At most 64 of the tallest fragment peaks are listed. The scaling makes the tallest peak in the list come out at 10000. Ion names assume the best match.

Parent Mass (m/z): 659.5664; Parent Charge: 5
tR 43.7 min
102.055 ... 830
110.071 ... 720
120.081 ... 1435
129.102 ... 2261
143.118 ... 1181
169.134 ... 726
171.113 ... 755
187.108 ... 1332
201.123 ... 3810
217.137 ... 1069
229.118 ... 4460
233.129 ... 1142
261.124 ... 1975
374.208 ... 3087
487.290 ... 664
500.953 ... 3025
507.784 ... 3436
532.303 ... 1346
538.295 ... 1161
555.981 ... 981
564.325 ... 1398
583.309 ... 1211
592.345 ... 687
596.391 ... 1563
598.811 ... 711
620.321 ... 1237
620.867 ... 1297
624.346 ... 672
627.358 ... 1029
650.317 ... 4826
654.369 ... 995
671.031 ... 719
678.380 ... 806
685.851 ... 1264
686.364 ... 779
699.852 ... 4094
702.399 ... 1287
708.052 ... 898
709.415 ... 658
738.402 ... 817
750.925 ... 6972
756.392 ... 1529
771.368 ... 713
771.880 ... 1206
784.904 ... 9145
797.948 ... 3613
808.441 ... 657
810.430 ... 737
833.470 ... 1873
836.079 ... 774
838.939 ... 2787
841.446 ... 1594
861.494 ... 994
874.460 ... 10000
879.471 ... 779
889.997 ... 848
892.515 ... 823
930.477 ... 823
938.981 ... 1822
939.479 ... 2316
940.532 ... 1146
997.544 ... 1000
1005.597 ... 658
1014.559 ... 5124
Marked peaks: {"imm. E": 102.06, "y1-18": 129.10, "a2": 217.14, "y15(3+)": 532.30, "y16(3+)": 555.98, "y11(2+)": 592.35, "y18(3+)": 627.36, "y19(3+)": 671.03, "y15(2+)": 797.95, "y16(2+)": 833.47, "b23(3+)": 841.45, "y17(2+)": 890.00, "y18(2+)": 940.53, "y19-17(2+)": 997.54}
Rank 1: IMNLLTVLQEQMTLAPDAKPDKAGVEAIRK (prob. 0.60)

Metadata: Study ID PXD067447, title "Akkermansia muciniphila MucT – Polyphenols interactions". The sample was taken from Akkermansia muciniphila ATCC BAA-835. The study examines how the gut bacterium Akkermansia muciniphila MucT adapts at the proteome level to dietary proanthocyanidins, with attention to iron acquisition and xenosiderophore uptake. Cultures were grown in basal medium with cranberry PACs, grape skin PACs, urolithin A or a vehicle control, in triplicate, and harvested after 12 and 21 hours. The proteins underwent trypsin digestion. Spectra were acquired by HCD fragmentation; the instrument was Orbitrap Exploris 480.